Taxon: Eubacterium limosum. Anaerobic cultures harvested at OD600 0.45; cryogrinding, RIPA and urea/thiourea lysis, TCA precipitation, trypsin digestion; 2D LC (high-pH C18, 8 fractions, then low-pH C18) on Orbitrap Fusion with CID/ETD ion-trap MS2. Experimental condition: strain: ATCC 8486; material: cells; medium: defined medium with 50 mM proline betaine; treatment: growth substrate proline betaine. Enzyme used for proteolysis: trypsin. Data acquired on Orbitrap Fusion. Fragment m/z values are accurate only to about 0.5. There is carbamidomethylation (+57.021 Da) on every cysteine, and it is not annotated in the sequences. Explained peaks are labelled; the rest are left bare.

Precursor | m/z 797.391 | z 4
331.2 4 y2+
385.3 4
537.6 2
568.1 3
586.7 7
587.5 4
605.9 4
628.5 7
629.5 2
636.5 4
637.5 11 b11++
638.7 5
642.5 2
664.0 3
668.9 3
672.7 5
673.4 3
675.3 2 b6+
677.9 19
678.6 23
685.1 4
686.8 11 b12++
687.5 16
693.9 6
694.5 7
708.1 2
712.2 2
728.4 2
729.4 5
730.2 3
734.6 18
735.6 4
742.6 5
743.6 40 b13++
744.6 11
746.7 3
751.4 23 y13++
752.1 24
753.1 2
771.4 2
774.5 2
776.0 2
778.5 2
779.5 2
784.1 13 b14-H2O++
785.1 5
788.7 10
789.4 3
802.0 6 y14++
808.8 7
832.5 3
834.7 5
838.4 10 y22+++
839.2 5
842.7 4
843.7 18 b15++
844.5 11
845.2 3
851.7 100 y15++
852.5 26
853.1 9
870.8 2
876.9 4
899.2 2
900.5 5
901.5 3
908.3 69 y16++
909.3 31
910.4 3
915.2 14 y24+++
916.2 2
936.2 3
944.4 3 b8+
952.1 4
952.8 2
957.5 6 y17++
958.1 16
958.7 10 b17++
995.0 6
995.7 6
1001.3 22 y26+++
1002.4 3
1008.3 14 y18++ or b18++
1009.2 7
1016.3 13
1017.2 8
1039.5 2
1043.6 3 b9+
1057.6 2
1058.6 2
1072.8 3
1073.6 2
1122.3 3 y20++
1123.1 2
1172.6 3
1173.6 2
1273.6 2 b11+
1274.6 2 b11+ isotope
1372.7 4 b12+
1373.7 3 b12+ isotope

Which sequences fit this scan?
ADEEDDIRVETVLVTDDVVSSENIPDRR, secure

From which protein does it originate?
PTS-dependent dihydroxyacetone kinase, dihydroxyacetone-binding subunit DhaK (dhaK_4, A0A6N3ECA4), residues 127 to 154 (shared; other genes: 1).

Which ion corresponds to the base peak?
The peak at m/z 851.7 comes from y15++, that is, the last 15 residues (VTDDVVSSENIPDRR), charge 2+.

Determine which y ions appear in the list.
y2, y13, y14, y15, y16, y17, y20, y22, y24 and y26.

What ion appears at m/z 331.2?
m/z 331.2 corresponds to y2+, i.e. the last 2 residues (RR), charge 1+.